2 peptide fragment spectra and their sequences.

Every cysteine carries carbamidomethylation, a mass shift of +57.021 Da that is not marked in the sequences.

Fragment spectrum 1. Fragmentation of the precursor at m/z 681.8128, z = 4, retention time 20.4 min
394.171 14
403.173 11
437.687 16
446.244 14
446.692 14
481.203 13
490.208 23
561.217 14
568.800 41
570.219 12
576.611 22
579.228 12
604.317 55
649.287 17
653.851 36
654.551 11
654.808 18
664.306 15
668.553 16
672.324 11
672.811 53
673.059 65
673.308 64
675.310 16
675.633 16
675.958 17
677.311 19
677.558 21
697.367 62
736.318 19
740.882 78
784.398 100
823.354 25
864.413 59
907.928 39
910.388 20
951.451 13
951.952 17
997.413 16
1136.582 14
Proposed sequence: GRSSSSSSSSSCSSSVAPSQHLQPMAK
Est. probability: 90%
Error: -0.7 ppm
Matched intensity: 68%
Measured neutral mass: 2723.222 Da
What each peak is:
784.398	y15^2+
740.882	y14^2+
697.367	y13^2+
864.413	y16^2+
604.317	y11^2+
568.800	y10^2+
907.928	y17^2+
653.851	y12^2+
823.354	b9
490.208	b11-H2O^2+
576.611	y16^3+
677.558	precursor-NH3^4+
910.388	b10
736.318	b8
677.311	precursor-H2O^4+
951.952	y18^2+ isotope
649.287	b7
997.413	b11
446.692	b10-H2O^2+
1136.582	y10
446.244	y4
951.451	y18^2+
579.228	b12^2+
570.219	b12-H2O^2+
403.173	b9-H2O^2+

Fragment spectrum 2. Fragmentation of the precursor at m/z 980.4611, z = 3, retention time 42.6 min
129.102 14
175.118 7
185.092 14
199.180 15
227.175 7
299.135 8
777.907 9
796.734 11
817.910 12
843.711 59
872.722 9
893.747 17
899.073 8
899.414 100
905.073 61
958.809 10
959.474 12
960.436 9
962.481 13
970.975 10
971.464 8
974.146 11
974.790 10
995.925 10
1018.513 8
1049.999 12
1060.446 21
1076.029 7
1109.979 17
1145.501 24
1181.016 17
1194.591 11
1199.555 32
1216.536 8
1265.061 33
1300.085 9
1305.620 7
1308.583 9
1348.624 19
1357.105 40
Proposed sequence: LLPSPAAAVEQEEEEEEKEQGEASSPR
Est. probability: 90%
Error: -2.2 ppm
Matched intensity: 46%
Measured neutral mass: 2938.361 Da
What each peak is:
905.073	y25^3+
1357.105	y25^2+
1265.061	y23^2+
1199.555	y11-H2O
1145.501	y20^2+
1060.446	y18^2+
1181.016	y21^2+
1109.979	y19^2+
199.180	a2
974.790	precursor-NH3^3+
995.925	y17^2+
872.722	y24^3+
960.436	y9
1308.583	y24^2+
1216.536	y22^2+
175.118	y1
227.175	b2

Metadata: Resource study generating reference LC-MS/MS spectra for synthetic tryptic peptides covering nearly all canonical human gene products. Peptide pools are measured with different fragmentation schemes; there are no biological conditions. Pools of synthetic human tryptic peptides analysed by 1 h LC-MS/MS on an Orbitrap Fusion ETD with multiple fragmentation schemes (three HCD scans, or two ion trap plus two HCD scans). The sample: run type: standard. Fragmentation: HCD. Material: synthetic peptides.